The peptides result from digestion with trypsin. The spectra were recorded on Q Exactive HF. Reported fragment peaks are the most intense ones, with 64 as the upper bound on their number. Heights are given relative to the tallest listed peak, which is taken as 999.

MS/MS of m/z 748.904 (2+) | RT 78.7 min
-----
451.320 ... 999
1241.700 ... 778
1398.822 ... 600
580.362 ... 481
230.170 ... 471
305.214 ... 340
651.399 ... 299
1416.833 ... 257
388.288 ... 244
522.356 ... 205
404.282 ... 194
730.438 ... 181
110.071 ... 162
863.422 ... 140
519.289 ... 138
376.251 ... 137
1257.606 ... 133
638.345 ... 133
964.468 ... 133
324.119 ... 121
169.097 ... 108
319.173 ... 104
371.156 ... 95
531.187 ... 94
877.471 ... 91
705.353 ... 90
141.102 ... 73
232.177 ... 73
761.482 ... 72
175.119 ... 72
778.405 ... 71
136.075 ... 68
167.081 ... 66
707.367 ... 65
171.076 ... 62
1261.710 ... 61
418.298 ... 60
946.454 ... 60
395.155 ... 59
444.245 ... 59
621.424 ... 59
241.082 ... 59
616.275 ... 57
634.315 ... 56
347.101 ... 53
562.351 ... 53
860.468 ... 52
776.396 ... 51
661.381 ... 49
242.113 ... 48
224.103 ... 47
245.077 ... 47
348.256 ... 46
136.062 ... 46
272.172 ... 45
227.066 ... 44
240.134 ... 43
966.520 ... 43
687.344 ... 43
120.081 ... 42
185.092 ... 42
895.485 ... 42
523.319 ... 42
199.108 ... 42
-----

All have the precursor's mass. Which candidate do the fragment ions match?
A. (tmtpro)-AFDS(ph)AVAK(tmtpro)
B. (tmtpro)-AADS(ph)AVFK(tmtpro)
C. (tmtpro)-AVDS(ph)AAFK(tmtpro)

Candidate A: (tmtpro)-AFDS(ph)AVAK(tmtpro). The number of matched b and y ions is 6 for A, 2 for B and 2 for C.

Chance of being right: 99%
Marked peaks:
451.320,y1 +K(tmtpro)
522.356,y2 +A
621.424,y3 +V
376.251,b1 +(tmtpro)-A
523.319,b2 +F
638.345,b3 +D
761.482,y5-H3PO4
707.367,b4-H3PO4
778.405,b5-H3PO4
877.471,b6-H3PO4
348.256,a1
120.081,immonium F
305.214,tag ion